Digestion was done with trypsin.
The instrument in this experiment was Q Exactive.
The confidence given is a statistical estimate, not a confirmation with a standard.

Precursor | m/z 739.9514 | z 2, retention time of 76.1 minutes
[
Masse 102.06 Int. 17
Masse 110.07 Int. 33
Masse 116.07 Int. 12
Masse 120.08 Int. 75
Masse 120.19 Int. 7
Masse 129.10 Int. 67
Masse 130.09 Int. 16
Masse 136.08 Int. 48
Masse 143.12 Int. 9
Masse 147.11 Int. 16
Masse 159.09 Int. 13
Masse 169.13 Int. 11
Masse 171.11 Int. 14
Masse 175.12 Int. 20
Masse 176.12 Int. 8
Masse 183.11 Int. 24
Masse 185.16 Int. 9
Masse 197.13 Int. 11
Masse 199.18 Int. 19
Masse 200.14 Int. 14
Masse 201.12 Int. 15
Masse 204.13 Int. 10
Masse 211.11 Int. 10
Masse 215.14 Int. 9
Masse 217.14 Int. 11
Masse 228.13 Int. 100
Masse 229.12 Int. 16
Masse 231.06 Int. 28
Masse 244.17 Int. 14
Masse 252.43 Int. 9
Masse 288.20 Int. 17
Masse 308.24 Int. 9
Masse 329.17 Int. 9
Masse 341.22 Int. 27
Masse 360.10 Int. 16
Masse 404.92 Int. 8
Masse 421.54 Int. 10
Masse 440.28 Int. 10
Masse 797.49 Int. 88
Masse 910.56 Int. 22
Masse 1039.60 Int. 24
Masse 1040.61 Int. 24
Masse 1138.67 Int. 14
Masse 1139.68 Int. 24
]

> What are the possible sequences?
INIVEIPGILEIR, probability 99%

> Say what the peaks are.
{"175.12": "y1", "288.20": "y2", "797.49": "y7", "910.56": "y8", "1039.60": "y9", "1138.67": "y10", "228.13": "b2", "341.22": "b3", "440.28": "b4", "211.11": "b2-NH3", "200.14": "a2", "102.06": "immonium E", "1040.61": "y9 M+1"}

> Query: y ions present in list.
y1, y2, y7, y8, y9 and y10.